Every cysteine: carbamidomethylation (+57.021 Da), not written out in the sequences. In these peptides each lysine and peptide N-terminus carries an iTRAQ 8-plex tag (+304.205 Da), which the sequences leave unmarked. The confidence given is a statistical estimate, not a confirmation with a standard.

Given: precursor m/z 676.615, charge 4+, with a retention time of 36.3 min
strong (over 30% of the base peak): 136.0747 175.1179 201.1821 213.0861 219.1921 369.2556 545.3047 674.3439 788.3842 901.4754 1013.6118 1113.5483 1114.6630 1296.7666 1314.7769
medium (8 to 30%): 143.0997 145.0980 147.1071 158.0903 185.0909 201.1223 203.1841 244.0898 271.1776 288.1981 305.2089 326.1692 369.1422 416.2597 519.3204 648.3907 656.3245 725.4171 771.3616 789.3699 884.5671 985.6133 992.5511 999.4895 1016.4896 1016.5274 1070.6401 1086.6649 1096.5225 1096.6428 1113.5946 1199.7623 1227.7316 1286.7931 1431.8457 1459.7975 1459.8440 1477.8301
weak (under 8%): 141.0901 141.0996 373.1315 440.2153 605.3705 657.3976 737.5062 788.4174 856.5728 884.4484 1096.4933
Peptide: KFETLSYLPDLNEEQLR (prob. 0.99)
Monoisotopic mass: 2702.4741 Da | Matched intensity: 77% | Cleavages seen: 16 of 16 | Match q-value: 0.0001 | Protein match: Ribulose bisphosphate carboxylase small subunit, chloroplastic (RBCS, A0A444X9E1) | Location: 69-85 | Species: Arachis hypogaea
Marked peaks: {"175.1179": "y1 +R", "288.1981": "y2 +L", "416.2597": "y3 +Q", "545.3047": "y4 +E", "674.3439": "y5 +E", "788.3842": "y6 +N", "901.4754": "y7 +L", "1016.4896": "y8 +D", "1113.5483": "y9 +P", "737.5062": "b1 +K", "369.2556": "b1^2", "884.5671": "b2 +F", "1013.6118": "b3 +E", "1114.6630": "b4 +T", "1227.7316": "b5 +L", "1314.7769": "b6 +S", "1477.8301": "b7 +Y", "158.0903": "y1-NH3", "271.1776": "y2-NH3", "656.3245": "y5-H2O", "771.3616": "y6-NH3", "884.4484": "y7-NH3", "999.4895": "y8-NH3", "1096.5225": "y9-NH3", "1096.6428": "b4-H2O", "605.3705": "b5-H2O^2", "1296.7666": "b6-H2O", "1459.8440": "b7-H2O", "856.5728": "a2", "985.6133": "a3", "1086.6649": "a4", "185.0909": "int(PD-CO)", "201.1223": "int(LS)", "213.0861": "int(PD)", "244.0898": "int(NE)", "326.1692": "int(LPD)", "373.1315": "int(NEE)", "136.0747": "Y immonium", "305.2089": "cleaved tag"}

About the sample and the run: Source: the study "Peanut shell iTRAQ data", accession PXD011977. This sample is of Arachis hypogaea origin. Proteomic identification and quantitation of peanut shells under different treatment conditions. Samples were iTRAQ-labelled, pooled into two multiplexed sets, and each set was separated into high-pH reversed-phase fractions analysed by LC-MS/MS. Sample details: run type: fraction series; material: shell; extract: high-pH reversed-phase peptide fraction; itraq channels: mixed treatment conditions. Digestion of the proteins employed trypsin. The instrument was TripleTOF 5600.